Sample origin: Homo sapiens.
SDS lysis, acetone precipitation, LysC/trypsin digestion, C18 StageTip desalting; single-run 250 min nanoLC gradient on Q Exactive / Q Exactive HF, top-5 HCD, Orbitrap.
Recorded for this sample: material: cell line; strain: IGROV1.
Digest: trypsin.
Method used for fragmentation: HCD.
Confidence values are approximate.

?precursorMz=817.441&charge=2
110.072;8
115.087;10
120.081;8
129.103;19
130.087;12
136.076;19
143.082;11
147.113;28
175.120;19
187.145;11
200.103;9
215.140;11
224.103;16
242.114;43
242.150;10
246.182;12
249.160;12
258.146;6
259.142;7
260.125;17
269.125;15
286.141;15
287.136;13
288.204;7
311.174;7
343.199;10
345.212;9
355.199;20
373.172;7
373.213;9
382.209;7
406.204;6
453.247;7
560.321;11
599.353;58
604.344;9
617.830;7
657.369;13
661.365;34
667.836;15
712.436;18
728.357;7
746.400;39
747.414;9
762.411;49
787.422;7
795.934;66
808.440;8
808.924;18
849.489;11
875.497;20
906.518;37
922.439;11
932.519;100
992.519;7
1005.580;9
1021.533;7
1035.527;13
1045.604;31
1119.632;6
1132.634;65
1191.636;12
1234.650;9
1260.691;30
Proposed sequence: GTTLQSLGLTGGSATIR selected as M+1, probability 0.75; GTTLQ[Deamidated]SLGLTGGSATIR, probability 0.15
The extra dalton could be deamidation or an isotope peak.
From protein: Tether containing UBX domain for GLUT4 (ASPSCR1, Q9BZE9)
Protein's organism: Homo sapiens
Matched peaks for the leading candidate: y1 = 175.120, b3-H2O = 242.114, int. SLG = 258.146, b3 = 260.125, y2 = 288.204, int. TLQ = 343.199, a4 = 345.212, b4-H2O = 355.199, b4 = 373.213, y6 = 604.344, y7 = 661.365, y8 = 762.411, precursor-NH3++ = 808.440, y9 = 875.497, y10 = 932.519, y11 = 1045.604, y12 = 1132.634, y13 = 1260.691